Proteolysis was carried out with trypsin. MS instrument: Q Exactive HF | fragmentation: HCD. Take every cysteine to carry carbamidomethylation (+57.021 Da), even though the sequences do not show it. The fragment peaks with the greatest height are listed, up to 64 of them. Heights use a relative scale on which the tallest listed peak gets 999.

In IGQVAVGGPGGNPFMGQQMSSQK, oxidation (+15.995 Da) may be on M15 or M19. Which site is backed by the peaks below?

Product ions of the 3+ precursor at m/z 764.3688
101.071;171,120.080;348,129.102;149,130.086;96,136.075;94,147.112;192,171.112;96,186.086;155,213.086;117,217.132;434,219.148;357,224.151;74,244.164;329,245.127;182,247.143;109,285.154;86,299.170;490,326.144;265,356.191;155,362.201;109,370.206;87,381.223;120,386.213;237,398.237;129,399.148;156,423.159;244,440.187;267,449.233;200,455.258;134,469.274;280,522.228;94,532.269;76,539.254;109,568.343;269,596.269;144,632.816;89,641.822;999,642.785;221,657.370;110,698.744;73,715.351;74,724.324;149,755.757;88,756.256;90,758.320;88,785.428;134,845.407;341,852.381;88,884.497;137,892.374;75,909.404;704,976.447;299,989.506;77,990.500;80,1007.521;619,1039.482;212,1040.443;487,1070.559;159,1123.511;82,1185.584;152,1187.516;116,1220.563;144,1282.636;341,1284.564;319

With the modification on M19 there is a fit to y5 at 596.269, y6 at 724.324 and y8 at 909.404; with it on M15 there is not. M19 bears the modification, and the peptide is IGQVAVGGPGGNPFMGQQM[Oxidation]SSQK.

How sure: 0.99
What each peak is: 909.40 [y8], 1007.52 [b12], 299.17 [b3], 1040.44 [y9], 217.13 [int(PF-CO)], 120.08 [immonium F], 845.41 [y8-CH4SO], 1284.56 [y11], 976.45 [y9-CH4SO], 469.27 [b5], 568.34 [b6], 326.14 [int(PGGN)], 642.79 [y11++], 449.23 [y4], 147.11 [y1], 245.13 [int(PF)], 101.07 [immonium Q], 186.09 [int(GQ)], 356.19 [int(GQVA)], 129.10 [y1-H2O], 724.32 [y6], 1220.56 [y11-CH4SO], 596.27 [y5], 398.24 [b4], 1187.52 [y10], 362.20 [y3], 171.11 [b2], 130.09 [y1-NH3], 852.38 [y7], 285.15 [int(GQV)], 1123.51 [y10-CH4SO], 990.50 [b12-NH3], 989.51 [b12-H2O], 532.27 [y5-CH4SO], 892.37 [y8-NH3]